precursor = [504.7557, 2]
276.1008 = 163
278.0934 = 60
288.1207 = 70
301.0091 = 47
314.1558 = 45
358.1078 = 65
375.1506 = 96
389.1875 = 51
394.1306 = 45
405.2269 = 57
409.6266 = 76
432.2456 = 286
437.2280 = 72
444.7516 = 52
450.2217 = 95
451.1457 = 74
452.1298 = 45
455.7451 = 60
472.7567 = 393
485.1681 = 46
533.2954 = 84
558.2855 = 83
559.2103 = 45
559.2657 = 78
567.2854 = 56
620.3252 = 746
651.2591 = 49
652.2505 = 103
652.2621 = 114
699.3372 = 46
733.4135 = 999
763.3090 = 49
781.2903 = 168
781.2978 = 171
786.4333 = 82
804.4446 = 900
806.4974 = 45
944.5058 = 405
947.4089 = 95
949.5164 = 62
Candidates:
#1 GM[Oxidation]ALSTGEVK [99%]
Chemical formula: C41H73N11O16S
Precursor error: +1.1 ppm
Bond coverage: 5 of 9
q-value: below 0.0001
Species: Brucella abortus
Observed mass: 1007.497 Da
Residues the ladder does not order: G1-M2, G7-K10
Annotation: 432.2456 y4 | 533.2954 y5 | 620.3252 y6 | 733.4135 y7 | 804.4446 y8 | 276.1008 b3 | 389.1875 b4 | 786.4333 y8-H2O | 472.7567 p-CH4SO²⁺ | 288.1207 internal-TGE | 375.1506 internal-STGE

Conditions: Origin (species): Brucella abortus. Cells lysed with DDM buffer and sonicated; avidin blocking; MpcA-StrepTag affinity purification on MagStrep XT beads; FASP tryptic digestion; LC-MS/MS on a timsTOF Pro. Experimental condition: material: cell lysate; extract: Strep-tag affinity pull-down of MpcA (MagStrep XT beads). Protein digestion was performed with trypsin. MS used: timsTOF Pro.